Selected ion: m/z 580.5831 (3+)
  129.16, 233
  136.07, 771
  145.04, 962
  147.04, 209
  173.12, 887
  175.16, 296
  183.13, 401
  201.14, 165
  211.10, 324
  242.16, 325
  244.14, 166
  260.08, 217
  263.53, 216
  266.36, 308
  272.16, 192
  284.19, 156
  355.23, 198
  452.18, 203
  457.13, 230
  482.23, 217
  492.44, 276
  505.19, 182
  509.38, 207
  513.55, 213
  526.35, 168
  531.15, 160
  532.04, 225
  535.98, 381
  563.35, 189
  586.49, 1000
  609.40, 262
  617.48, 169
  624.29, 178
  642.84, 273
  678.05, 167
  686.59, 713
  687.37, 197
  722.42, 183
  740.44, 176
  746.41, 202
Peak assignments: no assignments
Top hit: unassigned
Precursor neutral mass: 1738.727 Da

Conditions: Species: Mus musculus. Instrument: Orbitrap Fusion Lumos. Fragment masses are of low resolution, good to about 0.5 m/z.